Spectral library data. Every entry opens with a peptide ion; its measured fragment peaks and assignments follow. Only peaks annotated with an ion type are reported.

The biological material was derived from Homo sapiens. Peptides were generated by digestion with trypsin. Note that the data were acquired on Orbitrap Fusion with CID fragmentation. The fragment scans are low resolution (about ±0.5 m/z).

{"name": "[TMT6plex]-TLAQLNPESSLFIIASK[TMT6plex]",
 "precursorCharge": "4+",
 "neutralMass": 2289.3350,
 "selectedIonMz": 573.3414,
 "mz": [463.46,711.25,643.33,534.30,376.29,766.18,435.95,378.91,870.56,822.48,548.80,768.18,644.37,535.29,692.81,756.46,647.50,444.43,322.32,515.27,871.61,377.36],
 "i": [1.00,0.98,0.48,0.47,0.45,0.40,0.38,0.38,0.21,0.19,0.17,0.14,0.14,0.13,0.12,0.11,0.11,0.11,0.09,0.09,0.09,0.09],
 "label": ["y2","y11^2+","b4","y3","y1","b12^2+","b6^2+","b5^2+","b6","b13^2+","b8^2+","y12^2+","b4 M+1","y3 M+1","b11^2+","b5","y4","b2","b4^2+","b3","b6 M+1","y1 M+1"]}
Est. probability: 0.99

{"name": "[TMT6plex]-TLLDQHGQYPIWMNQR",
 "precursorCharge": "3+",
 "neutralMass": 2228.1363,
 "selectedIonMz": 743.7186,
 "mz": [643.53,672.45,944.53,561.96,800.54,945.52,497.89,1107.51,1108.54,469.48,548.19,1292.73,673.51,779.28,715.40,801.67,691.85,1293.65,1028.06,417.23],
 "i": [1.00,0.99,0.97,0.88,0.31,0.29,0.25,0.20,0.17,0.17,0.16,0.16,0.16,0.16,0.14,0.10,0.09,0.09,0.07,0.06],
 "label": ["b9^2+","b4","y7","b8^2+","b5","y7 M+1","b7^2+","y8","y8 M+1","b6^2+","y4","y10","b4 M+1","y12^2+","y11^2+","b5 M+1","b10^2+","y10 M+1","b15^2+","y3"]}
Est. probability: 0.99